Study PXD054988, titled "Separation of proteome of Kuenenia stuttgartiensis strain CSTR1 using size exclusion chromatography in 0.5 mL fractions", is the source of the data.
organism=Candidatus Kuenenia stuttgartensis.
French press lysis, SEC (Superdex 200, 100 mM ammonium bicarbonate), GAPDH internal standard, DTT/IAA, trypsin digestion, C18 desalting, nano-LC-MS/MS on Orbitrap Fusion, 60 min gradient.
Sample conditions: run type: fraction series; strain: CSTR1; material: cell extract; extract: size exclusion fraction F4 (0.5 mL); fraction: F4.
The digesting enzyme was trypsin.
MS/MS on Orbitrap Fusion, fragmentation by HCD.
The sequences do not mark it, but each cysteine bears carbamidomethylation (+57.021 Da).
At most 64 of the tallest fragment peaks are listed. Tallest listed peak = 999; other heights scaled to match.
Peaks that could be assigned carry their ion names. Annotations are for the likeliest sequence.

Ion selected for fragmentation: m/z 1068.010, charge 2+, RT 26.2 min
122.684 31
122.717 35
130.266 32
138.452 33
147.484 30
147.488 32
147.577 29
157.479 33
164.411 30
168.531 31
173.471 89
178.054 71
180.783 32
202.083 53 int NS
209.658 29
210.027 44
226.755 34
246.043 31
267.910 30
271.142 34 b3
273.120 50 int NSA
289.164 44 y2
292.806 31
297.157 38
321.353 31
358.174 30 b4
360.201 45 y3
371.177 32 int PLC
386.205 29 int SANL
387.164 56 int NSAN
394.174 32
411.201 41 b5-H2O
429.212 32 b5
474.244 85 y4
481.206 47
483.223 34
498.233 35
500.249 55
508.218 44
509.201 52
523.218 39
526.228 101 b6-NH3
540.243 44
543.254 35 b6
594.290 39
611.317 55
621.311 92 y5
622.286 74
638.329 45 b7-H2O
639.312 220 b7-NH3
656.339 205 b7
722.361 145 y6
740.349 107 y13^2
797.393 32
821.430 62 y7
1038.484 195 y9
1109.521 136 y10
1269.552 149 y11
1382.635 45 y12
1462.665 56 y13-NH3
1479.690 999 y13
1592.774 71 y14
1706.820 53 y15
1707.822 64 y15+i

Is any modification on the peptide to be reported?
No reportable modification.

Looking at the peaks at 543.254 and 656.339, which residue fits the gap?
The gap amounts to 113.085; the matching residue is leucine or isoleucine (L/I) at residue mass 113.084.

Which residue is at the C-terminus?
Residue: arginine (R).

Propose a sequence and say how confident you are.
GVNSANLPLCAGCVTFNANR
P(correct): 0.99
Other contenders: none close

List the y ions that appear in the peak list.
y2, y3, y4, y5, y6, y7, y9, y10, y11, y12, y13, y14 and y15.

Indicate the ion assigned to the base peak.
The ion at m/z 1479.690 is y13, corresponding to the last 13 residues (PLCAGCVTFNANR), charge 1+.